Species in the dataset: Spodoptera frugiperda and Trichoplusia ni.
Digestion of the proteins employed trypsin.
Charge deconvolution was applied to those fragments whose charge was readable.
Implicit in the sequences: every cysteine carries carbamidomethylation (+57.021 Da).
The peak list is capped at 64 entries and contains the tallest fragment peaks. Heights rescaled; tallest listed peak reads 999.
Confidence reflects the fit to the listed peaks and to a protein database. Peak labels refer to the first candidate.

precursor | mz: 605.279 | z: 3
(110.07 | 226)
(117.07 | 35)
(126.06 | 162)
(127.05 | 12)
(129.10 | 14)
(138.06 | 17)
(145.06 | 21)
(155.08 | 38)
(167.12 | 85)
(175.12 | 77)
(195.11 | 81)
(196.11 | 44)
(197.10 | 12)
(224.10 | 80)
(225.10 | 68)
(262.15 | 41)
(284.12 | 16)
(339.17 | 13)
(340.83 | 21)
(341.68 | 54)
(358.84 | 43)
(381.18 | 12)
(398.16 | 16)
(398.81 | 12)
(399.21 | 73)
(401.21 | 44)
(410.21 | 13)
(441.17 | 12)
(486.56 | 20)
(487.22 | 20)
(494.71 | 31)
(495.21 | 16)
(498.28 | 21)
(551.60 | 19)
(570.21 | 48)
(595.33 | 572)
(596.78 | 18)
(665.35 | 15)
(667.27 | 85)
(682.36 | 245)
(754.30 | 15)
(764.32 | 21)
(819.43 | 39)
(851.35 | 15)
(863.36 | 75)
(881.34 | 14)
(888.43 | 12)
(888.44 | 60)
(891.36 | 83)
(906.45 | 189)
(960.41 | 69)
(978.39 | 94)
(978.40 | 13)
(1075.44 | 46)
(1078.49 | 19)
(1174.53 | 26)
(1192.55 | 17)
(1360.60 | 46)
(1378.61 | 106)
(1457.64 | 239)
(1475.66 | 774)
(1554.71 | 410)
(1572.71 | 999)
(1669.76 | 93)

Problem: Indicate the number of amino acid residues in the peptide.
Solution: 18 amino acid residues.

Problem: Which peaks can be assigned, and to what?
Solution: 175.12: y1, 262.15: y2, 399.21: y3, 498.28: y4, 595.33: y5, 682.36: y6, 341.68: y6^2, 819.43: y7, 410.21: y7^2, 906.45: y8, 1078.49: y10, 1192.55: y11, 596.78: y11^2, 1378.61: y13, 1475.66: y14, 1572.71: y15, 1669.76: y16, 145.06: b2, 339.17: b4, 401.21: y7-H2O^2, 888.44: y8-H2O, 1174.53: y11-H2O, 1360.60: y13-H2O, 1457.64: y14-H2O, 1554.71: y15-H2O, 127.05: b2-H2O, 224.10: b3-H2O, 978.39: b11-NH3, 117.07: a2, 155.08: internal PG, 167.12: internal PP-CO, 195.11: internal PP, 197.10: internal SH-CO, 225.10: internal SH, 284.12: internal PGE, 381.18: internal PPGE, 398.16: internal PGEN, 570.21: internal PGENGD, 110.07: H immonium

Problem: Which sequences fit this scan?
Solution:
  GSPPPGENGDSHSPVHSR (0.99)

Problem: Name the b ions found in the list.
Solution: b2 and b4.

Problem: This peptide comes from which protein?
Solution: choline-phosphate cytidylyltransferase (LOC118262810, A0A9R0EX32, Spodoptera frugiperda), residues 325 to 342; it is shared, with other genes numbering 1.

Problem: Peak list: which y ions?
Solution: y1, y2, y3, y4, y5, y6, y7, y8, y10, y11, y13, y14, y15 and y16.

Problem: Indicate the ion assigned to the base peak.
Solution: What appears at m/z 1572.71 is y15, namely the last 15 residues (PPGENGDSHSPVHSR), charge 1+.